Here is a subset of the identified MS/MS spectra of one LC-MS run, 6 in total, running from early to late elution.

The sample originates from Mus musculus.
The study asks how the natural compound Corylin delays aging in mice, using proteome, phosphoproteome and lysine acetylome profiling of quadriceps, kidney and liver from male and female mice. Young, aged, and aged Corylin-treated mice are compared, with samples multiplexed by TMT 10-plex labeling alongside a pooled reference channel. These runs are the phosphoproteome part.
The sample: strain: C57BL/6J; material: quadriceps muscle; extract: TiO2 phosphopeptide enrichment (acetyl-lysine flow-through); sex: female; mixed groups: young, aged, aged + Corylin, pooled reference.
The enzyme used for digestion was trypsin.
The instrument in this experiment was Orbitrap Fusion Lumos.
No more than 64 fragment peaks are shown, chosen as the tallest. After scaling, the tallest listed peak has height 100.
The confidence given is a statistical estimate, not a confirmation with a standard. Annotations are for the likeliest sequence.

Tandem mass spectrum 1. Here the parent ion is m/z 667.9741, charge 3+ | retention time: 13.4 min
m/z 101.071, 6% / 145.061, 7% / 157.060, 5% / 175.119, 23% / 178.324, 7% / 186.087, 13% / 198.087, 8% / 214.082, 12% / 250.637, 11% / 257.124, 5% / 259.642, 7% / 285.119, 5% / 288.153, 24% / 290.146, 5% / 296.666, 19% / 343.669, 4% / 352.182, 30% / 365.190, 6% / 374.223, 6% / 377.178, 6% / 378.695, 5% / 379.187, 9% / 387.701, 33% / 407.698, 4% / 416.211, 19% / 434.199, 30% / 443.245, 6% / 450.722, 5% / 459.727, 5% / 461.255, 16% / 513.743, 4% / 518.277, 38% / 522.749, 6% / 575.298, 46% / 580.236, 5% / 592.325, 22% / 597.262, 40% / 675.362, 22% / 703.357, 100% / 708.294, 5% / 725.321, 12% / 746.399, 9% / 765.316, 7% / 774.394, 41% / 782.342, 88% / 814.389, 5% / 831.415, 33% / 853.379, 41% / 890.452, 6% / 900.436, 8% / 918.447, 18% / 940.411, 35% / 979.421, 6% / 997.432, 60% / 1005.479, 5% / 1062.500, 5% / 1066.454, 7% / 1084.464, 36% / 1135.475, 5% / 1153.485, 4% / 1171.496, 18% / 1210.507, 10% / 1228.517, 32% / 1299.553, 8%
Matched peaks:
| m/z | ion |
|---|---|
| 175.119 | y1 |
| 290.146 | y2 |
| 377.178 | y3 |
| 434.199 | y4 |
| 597.262 | y5 |
| 725.321 | y6 |
| 782.342 | y7 |
| 853.379 | y8 |
| 940.411 | y9 |
| 997.432 | y10 |
| 1084.464 | y11 |
| 1171.496 | y12 |
| 1228.517 | y13 |
| 1299.553 | y14 |
| 374.223 | b2 |
| 461.255 | b3 |
| 518.277 | b4 |
| 575.298 | b5 |
| 703.357 | b6 |
| 774.394 | b7 |
| 831.415 | b8 |
| 918.447 | b9 |
| 1005.479 | b10 |
| 1062.500 | b11 |
| 580.236 | y5-NH3 |
| 708.294 | y6-NH3 |
| 765.316 | y7-NH3 |
| 979.421 | y10-H2O |
| 1066.454 | y11-H2O |
| 1153.485 | y12-H2O |
| 1210.507 | y13-H2O |
| 443.245 | b3-H2O |
| 814.389 | b8-NH3 |
| 900.436 | b9-H2O |
| 675.362 | a6 |
| 746.399 | a7 |
| 890.452 | a9 |
| 145.061 | internal SG |
| 186.087 | internal GQ |
| 257.124 | internal GQA |
| 101.071 | Imm-Q |
Proposed sequence: (+229.16)-GSSGGQAGSSGSAGQYGSDR - very strong
Monoisotopic mass: 2000.8987 Da
Share of listed intensity explained: 77%
Cleavages seen: 18 of 19
Species: Mus musculus

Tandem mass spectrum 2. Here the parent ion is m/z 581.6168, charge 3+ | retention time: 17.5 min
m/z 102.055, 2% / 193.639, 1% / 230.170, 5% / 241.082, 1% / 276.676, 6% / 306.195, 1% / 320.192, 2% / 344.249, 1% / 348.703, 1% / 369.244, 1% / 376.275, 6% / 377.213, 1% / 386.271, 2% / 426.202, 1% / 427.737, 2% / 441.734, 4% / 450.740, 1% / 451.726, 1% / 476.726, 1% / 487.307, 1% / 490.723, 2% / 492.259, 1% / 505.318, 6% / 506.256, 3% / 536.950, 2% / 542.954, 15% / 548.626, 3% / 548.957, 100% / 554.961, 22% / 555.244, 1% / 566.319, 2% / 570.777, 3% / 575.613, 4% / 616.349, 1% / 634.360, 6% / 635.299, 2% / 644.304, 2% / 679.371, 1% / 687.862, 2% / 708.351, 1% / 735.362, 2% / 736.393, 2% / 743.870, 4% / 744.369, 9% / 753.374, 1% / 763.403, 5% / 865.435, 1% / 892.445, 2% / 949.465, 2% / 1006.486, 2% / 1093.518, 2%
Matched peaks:
| m/z | ion |
|---|---|
| 376.275 | y1 |
| 505.318 | y2 |
| 634.360 | y3 |
| 763.403 | y4 |
| 892.445 | y5 |
| 949.465 | y6 |
| 1006.486 | y7 |
| 1093.518 | y8 |
| 386.271 | b1 |
| 193.639 | b1^2 |
| 426.202 | b6^2 |
| 490.723 | b7^2 |
| 555.244 | b8^2 |
| 487.307 | y2-H2O |
| 616.349 | y3-H2O |
| 276.676 | b3-H3PO4^2 |
| 320.192 | b4-H3PO4^2 |
| 348.703 | b5-H3PO4^2 |
| 377.213 | b6-H3PO4^2 |
| 441.734 | b7-H3PO4^2 |
| 506.256 | b8-H3PO4^2 |
| 570.777 | b9-H3PO4^2 |
| 635.299 | b10-H3PO4^2 |
| 548.957 | p-H3PO4^3 |
| 575.613 | p-H2O^3 |
| 102.055 | Imm-E |
| 230.170 | tag ion |
Proposed sequence: (+229.16)-RPS(+79.97)SGGEEEEK(+229.16) - very strong
Monoisotopic mass: 1741.8290 Da
Share of listed intensity explained: 68%
Cleavages seen: 9 of 10
Species: Mus musculus

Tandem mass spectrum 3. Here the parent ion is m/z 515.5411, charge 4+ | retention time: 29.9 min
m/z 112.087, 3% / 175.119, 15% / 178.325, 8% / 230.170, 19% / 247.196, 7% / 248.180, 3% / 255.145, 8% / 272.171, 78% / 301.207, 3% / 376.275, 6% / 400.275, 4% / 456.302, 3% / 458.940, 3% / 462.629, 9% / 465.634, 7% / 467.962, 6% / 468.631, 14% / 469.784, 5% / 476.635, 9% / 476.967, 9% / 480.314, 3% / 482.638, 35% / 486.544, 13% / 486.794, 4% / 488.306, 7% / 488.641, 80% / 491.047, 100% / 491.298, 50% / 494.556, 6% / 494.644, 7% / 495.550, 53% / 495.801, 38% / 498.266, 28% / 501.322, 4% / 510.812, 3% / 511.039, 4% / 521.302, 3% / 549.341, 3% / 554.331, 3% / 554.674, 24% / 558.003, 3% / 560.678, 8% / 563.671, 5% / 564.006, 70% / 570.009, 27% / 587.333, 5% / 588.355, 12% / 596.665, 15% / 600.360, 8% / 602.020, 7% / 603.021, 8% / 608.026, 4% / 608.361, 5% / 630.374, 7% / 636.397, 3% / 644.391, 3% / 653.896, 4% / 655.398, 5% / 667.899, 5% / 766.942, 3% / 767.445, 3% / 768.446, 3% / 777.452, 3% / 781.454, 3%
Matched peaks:
| m/z | ion |
|---|---|
| 175.119 | y1 |
| 272.171 | y2 |
| 498.266 | y4 |
| 301.207 | b1 |
| 400.275 | b2 |
| 501.322 | b3 |
| 588.355 | b4 |
| 469.784 | b7^2 |
| 465.634 | b9^3 |
| 521.302 | b10^3 |
| 596.665 | b12^3 |
| 255.145 | y2-NH3 |
| 491.047 | p-H3PO4^4 |
| 511.039 | p-H2O^4 |
| 112.087 | Imm-R-NH3 |
| 230.170 | tag ion |
| 491.298 | p-H3PO4^4 M+1 |
Proposed sequence: (+229.16)-AVTSPPRVK(+229.16)S(+79.97)PEPR - very strong
Monoisotopic mass: 2058.1393 Da
Share of listed intensity explained: 40%
Cleavages seen: 9 of 13
Species: Mus musculus

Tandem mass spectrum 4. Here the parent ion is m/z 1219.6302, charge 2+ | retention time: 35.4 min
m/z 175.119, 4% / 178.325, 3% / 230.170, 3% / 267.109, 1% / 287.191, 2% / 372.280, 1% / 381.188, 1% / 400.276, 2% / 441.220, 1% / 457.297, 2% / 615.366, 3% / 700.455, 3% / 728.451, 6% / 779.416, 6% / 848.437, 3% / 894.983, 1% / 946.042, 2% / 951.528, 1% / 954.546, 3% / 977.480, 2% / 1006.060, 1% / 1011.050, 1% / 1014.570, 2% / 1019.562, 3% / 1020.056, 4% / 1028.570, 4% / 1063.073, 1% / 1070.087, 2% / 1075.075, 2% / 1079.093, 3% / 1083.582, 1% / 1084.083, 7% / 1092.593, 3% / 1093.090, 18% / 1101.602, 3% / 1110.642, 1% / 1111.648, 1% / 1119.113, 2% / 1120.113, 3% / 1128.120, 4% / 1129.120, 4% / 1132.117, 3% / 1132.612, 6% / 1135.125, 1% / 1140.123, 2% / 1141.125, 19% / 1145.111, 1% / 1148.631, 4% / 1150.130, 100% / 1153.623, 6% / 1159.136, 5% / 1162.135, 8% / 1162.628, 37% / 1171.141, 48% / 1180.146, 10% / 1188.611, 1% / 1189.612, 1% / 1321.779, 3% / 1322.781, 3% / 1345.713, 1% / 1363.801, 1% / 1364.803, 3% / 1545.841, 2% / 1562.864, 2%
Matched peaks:
| m/z | ion |
|---|---|
| 175.119 | y1 |
| 441.220 | y3 |
| 779.416 | y6 |
| 287.191 | b1 |
| 400.276 | b2 |
| 457.297 | b3 |
| 615.366 | b5 |
| 728.451 | b6 |
| 954.546 | b8 |
| 1110.642 | b9 |
| 1363.801 | b11 |
| 848.437 | y7-H3PO4 |
| 977.480 | y8-H3PO4 |
| 1083.582 | b18-H3PO4^2 |
| 372.280 | a2 |
| 700.455 | a6 |
| 230.170 | tag ion |
| 1111.648 | b9 M+1 |
Proposed sequence: (+229.16)-GLGTGLPERPRES(+79.97)PQLHER - strong
Monoisotopic mass: 2437.2430 Da
Share of listed intensity explained: 11%
Cleavages seen: 11 of 18
Species: Mus musculus

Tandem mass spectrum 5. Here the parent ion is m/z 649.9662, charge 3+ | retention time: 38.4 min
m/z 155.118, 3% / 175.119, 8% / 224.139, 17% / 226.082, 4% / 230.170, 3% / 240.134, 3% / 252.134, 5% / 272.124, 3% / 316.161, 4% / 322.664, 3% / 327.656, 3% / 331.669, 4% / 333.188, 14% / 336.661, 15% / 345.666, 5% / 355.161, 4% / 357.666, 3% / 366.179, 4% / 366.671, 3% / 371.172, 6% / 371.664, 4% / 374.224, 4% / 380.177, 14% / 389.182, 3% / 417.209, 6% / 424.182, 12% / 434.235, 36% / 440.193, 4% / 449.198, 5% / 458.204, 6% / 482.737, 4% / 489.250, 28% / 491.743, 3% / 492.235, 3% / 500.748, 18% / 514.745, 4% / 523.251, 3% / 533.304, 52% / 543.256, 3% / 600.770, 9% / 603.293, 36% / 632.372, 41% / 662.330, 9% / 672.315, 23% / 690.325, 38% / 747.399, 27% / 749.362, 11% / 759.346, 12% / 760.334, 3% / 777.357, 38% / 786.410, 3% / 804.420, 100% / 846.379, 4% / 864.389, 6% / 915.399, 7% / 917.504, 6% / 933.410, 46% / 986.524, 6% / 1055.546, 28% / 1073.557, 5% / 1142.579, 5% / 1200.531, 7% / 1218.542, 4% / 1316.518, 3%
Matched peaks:
| m/z | ion |
|---|---|
| 175.119 | y1 |
| 333.188 | y3 |
| 434.235 | y4 |
| 533.304 | y5 |
| 632.372 | y6 |
| 747.399 | y7 |
| 804.420 | y8 |
| 917.504 | y9 |
| 374.224 | b2 |
| 489.250 | b3 |
| 603.293 | b4 |
| 690.325 | b5 |
| 777.357 | b6 |
| 864.389 | b7 |
| 1316.518 | b11 |
| 316.161 | y3-NH3 |
| 417.209 | y4-NH3 |
| 786.410 | y8-H2O |
| 986.524 | y10-H3PO4 |
| 1073.557 | y11-H3PO4 |
| 672.315 | b5-H2O |
| 759.346 | b6-H2O |
| 760.334 | b6-NH3 |
| 846.379 | b7-H2O |
| 933.410 | b8-H3PO4 |
| 1218.542 | b11-H3PO4 |
| 662.330 | a5 |
| 749.362 | a6 |
| 272.124 | internal GDV |
| 230.170 | tag ion |
Proposed sequence: (+229.16)-SGDNSSSS(+79.97)LGDVVTGTR - very strong
Monoisotopic mass: 1946.8785 Da
Share of listed intensity explained: 72%
Cleavages seen: 14 of 16
Species: Mus musculus

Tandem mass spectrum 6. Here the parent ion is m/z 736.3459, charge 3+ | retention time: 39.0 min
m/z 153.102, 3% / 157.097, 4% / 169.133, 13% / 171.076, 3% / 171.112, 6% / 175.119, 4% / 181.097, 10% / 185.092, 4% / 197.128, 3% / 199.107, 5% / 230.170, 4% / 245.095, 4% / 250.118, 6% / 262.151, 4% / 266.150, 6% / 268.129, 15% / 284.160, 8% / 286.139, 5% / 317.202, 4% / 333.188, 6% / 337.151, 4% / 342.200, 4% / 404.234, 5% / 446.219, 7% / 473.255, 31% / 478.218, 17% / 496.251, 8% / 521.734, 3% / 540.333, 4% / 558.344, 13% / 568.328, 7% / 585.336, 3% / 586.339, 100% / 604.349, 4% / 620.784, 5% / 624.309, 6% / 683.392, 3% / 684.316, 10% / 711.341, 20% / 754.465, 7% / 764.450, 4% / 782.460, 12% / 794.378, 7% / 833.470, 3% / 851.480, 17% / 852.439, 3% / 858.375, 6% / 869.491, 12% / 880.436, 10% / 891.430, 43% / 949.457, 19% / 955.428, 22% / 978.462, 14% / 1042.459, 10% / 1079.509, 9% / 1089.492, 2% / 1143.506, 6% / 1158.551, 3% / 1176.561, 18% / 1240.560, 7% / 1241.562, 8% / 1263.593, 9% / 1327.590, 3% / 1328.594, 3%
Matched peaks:
| m/z | ion |
|---|---|
| 175.119 | y1 |
| 262.151 | y2 |
| 333.188 | y3 |
| 496.251 | y4 |
| 624.309 | y5 |
| 711.341 | y6 |
| 858.375 | y7 |
| 955.428 | y8 |
| 478.218 | y8^2 |
| 1042.459 | y9 |
| 521.734 | y9^2 |
| 1143.506 | y10 |
| 1240.560 | y11 |
| 620.784 | y11^2 |
| 1327.590 | y12 |
| 317.202 | b1 |
| 404.234 | b2 |
| 684.316 | b4 |
| 880.436 | b6 |
| 794.378 | y7-CH4SO |
| 891.430 | y8-CH4SO |
| 446.219 | y8-CH4SO^2 |
| 978.462 | y9-CH4SO |
| 1079.509 | y10-CH4SO |
| 1176.561 | y11-CH4SO |
| 1263.593 | y12-CH4SO |
| 473.255 | b3-H3PO4 |
| 586.339 | b4-H3PO4 |
| 683.392 | b5-H3PO4 |
| 782.460 | b6-H3PO4 |
| 869.491 | b7-H3PO4 |
| 949.457 | b7-H2O |
| 852.439 | a6 |
| 157.097 | internal SP-CO |
| 169.133 | internal PV-CO |
| 171.112 | internal PT-CO |
| 181.097 | internal PT-H2O |
| 185.092 | internal SP |
| 197.128 | internal PV |
| 199.107 | internal PT |
| 245.095 | internal PM(+15.99) |
| 266.150 | internal PVS-H2O |
| 268.129 | internal SPT-H2O |
| 284.160 | internal PVS |
| 286.139 | internal SPT |
| 230.170 | tag ion |
| 1241.562 | y11 M+1 |
| 1328.594 | y12 M+1 |
Proposed sequence: (+229.16)-SSS(+79.97)LPVSPTSPM(+15.99)SQYASR - strong
Monoisotopic mass: 2206.0180 Da
Share of listed intensity explained: 86%
Cleavages seen: 15 of 17
Species: Mus musculus